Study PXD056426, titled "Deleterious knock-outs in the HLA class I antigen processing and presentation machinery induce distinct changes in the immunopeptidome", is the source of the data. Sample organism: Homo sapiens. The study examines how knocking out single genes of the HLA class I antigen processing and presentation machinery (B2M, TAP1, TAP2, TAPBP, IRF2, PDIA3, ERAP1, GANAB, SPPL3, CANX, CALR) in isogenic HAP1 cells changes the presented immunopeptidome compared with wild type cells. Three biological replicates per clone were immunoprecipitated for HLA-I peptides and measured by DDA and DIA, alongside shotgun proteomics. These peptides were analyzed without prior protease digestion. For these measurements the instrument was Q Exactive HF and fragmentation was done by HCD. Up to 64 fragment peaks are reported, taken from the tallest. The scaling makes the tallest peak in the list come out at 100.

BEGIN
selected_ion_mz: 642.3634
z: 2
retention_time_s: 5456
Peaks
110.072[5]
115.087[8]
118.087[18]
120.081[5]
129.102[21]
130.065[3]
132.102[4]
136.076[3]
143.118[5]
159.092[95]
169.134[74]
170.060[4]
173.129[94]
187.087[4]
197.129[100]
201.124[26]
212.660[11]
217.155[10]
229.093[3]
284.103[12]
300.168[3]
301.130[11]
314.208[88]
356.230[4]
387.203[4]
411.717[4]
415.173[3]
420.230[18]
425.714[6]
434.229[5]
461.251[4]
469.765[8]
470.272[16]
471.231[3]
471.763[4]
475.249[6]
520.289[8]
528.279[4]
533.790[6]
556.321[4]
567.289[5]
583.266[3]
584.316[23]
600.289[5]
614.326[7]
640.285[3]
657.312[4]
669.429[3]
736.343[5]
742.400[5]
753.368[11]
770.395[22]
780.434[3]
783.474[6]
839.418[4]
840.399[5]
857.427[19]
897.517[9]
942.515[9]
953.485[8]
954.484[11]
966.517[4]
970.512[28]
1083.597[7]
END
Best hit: SIWNNGKGIPVV 99%
Molecular formula: C59H94N16O16 | Monoisotopic mass: 1282.7034 Da | Intensity explained: 69% | Bond coverage: 8 of 11 | Order not shown by the fragments: S1-I2, G6-G8
Annotated peaks: int. PV = 197.129 | Imm-W = 159.092 | a2 = 173.129 | y3 = 314.208 | int. PV-CO = 169.134 | b9 = 970.512 | b2 = 201.124 | b8 = 857.427 | y1 = 118.087 | int. WN = 301.130 | y2 = 217.155 | y9 = 897.517 | a9 = 942.515 | b9-NH3 = 953.485 | y10 = 1083.597 | y10-NH3++ = 533.790 | y8 = 783.474 | b8-NH3 = 840.399 | b3 = 387.203 | b8-H2O = 839.418 | int. GKGI = 356.230 | int. NN = 229.093 | y7 = 669.429 | int. NGK = 300.168 | int. WNN = 415.173